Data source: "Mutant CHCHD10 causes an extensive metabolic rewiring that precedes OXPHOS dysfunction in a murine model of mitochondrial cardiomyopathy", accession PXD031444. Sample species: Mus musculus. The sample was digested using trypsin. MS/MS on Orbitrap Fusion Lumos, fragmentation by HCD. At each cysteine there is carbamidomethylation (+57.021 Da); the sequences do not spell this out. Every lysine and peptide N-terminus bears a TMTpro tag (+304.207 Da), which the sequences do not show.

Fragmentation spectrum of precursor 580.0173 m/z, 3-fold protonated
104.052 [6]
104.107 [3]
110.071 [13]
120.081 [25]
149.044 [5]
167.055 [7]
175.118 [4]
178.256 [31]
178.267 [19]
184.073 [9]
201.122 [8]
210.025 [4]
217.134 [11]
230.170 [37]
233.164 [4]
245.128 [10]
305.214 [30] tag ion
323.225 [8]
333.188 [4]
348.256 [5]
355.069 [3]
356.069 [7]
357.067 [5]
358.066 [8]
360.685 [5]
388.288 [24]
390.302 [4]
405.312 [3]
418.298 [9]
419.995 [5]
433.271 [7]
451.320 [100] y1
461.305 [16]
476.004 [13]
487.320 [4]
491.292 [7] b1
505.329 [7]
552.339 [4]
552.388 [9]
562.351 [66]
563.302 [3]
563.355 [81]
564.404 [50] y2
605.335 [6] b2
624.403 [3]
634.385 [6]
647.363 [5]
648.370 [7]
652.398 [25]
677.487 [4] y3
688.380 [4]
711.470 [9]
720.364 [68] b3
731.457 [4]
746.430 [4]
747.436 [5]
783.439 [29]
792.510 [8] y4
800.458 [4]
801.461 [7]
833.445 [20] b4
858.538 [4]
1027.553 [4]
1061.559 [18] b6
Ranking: {"WNDILDLLK": "99%"}
PTMs: only the fixed ones
Elemental formula: C69[13C]14H134N14[15N]4O21
Share of listed intensity explained: 34%
Bonds covered: 8 of 8
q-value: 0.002
Taxon: Mus musculus
Order not fixed by the main ion series: none